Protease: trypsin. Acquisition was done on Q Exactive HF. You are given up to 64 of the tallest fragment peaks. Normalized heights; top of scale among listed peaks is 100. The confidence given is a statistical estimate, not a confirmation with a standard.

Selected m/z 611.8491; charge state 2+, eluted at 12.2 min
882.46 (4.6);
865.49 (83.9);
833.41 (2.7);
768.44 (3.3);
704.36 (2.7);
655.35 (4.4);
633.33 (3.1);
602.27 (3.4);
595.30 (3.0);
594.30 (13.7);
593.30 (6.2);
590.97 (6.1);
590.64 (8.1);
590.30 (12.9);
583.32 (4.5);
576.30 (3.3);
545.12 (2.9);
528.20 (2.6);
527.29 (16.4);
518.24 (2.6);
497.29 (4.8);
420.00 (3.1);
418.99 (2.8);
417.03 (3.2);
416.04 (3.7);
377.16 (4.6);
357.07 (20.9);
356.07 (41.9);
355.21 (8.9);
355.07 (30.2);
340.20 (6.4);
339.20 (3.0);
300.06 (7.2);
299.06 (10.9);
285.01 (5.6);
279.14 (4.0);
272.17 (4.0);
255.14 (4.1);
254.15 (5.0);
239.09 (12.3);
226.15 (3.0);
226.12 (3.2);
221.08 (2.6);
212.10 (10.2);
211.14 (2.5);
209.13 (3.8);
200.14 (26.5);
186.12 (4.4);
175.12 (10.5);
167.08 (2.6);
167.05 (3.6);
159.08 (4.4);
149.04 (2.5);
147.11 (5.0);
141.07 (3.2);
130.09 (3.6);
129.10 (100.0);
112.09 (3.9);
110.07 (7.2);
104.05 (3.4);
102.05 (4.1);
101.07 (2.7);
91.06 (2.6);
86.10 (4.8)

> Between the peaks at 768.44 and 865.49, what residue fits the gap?
A gap of 97.05 fits proline (P), residue mass 97.05.

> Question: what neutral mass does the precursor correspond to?
The calculation (m/z − 1.00728) × 2 returns 1221.684 Da.

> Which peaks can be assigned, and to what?
  175.12 y1 +R
  272.17 y2 +P
  527.29 y5 +PSA
  655.35 y6 +Q
  768.44 y7 +L
  865.49 y8 +P
  497.29 y9^2+ +K
  159.08 b2 +GT
  255.14 y2-17
  141.07 b2-18
  212.10 b3-18
  340.20 b4-18
  339.20 int(PLQ)
  86.10 L/I immonium
  101.07 Q immonium
  112.09 R-17 immonium

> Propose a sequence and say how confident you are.
GTAKPLQPSAPR [99%]